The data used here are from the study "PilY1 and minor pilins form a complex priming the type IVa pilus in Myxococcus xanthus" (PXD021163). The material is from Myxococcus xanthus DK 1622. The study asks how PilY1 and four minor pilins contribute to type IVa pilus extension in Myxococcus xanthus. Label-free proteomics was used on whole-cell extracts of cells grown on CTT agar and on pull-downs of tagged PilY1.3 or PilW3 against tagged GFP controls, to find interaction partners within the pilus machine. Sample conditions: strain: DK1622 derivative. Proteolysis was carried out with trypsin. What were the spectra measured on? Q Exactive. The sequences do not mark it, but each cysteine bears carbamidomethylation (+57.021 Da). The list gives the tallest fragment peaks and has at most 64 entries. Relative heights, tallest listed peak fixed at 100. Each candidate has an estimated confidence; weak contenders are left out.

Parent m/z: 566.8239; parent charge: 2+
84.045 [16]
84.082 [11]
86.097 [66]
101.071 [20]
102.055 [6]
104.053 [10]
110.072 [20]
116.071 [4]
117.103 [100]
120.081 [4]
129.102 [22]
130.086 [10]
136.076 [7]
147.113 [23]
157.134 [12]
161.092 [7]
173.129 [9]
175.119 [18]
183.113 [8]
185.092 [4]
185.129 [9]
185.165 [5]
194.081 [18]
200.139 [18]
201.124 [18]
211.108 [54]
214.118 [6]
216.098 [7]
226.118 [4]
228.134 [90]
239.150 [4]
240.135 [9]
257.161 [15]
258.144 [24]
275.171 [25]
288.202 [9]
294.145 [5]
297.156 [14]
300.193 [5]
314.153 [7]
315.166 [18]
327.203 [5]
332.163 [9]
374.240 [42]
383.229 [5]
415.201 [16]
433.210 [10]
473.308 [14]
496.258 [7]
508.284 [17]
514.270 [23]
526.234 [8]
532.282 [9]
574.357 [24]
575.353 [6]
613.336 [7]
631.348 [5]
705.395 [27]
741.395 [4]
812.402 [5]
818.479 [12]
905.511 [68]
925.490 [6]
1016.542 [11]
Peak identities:
147.113 → y1 +K
275.171 → y2 +Q
374.240 → y3 +V
473.308 → y4 +V
574.357 → y5 +T
705.395 → y6 +M
818.479 → y7 +L
905.511 → y8 +S
228.134 → b2 +VQ
315.166 → b3 +S
129.102 → y1-H2O
130.086 → y1-NH3
257.161 → y2-H2O
258.144 → y2-NH3
1016.542 → y9-NH3
508.284 → y9-H2O 2+
211.108 → b2-NH3
297.156 → b3-H2O
741.395 → b7-H2O
200.139 → a2
173.129 → internal SL-CO
183.113 → internal SL-H2O
201.124 → internal SL
216.098 → internal QS
300.193 → internal TVV
314.153 → internal SLM-H2O
327.203 → internal VVQ
332.163 → internal SLM
433.210 → internal SLMT
84.045 → immonium Q-NH3
84.082 → immonium K-NH3
86.097 → immonium L/I
101.071 → immonium Q
104.053 → immonium M
Peptide candidates: {"VQSLMTVVQK": 0.99}
Modifications: none
Theoretical neutral mass: 1131.6322 Da
Precursor error: +0.9 ppm
Share of listed intensity explained: 68%
Bonds covered: 8 of 9
Protein match: TPR domain protein (MXAN_3736, Q1D602)
Protein positions: 51-60
Precursor neutral mass: 1131.633 Da
Order not shown by the fragments: V1-Q2